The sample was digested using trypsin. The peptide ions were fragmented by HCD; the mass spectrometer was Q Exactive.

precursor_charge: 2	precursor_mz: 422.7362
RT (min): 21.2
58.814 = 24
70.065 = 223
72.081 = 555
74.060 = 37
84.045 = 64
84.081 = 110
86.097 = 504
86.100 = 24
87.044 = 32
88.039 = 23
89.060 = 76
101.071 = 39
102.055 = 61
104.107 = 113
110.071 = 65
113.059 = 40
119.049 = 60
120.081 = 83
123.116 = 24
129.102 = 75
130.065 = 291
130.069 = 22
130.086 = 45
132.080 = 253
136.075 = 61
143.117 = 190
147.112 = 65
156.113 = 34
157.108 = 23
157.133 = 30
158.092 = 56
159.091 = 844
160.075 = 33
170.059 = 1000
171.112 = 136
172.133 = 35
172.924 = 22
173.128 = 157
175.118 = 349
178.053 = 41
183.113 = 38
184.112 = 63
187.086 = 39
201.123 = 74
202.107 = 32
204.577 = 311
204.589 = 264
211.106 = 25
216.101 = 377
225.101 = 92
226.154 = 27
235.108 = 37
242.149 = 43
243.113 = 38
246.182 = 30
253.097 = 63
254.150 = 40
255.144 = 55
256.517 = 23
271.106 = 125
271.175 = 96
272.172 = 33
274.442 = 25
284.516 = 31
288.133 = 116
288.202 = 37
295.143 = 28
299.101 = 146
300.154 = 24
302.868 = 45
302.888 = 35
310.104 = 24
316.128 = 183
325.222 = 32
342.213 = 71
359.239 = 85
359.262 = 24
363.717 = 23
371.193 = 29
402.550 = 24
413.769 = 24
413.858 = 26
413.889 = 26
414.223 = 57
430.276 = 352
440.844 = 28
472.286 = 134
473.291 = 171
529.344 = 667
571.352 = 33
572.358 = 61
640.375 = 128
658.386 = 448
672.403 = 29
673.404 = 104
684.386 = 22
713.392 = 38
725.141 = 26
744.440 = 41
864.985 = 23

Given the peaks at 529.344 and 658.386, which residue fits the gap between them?
The separation is 129.042, consistent with glutamate (E) at residue mass 129.043.

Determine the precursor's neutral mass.
843.458 Da; that is (m/z − 1.00728) times 2.

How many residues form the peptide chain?
Length: 7 residues.

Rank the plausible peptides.
WEVAALR
ID confidence: 99%
Other contenders: none found

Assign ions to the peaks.
imm V at 72.081, imm E-H2O at 84.045, imm L/I at 86.097, imm E at 102.055, int VA-CO at 143.117, y1-H2O at 157.108, y1-NH3 at 158.092, imm W at 159.091, int VA at 171.112, y1 at 175.118, int VAA at 242.149, y2-NH3 at 271.175, a2 at 288.133, y2 at 288.202, int EVA at 300.154, b2 at 316.128, y3-NH3 at 342.213, y3 at 359.239, int EVAA at 371.193, precursor-NH3²⁺ at 414.223, y4 at 430.276, y5 at 529.344, y6-H2O at 640.375, y6 at 658.386

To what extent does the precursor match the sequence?
Computed m/z 422.7374, giving -2.9 ppm error.

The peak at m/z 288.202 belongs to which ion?
The peak at m/z 288.202 is assigned to y2, which represents the last 2 residues (LR), charge 1+.

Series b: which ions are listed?
b2.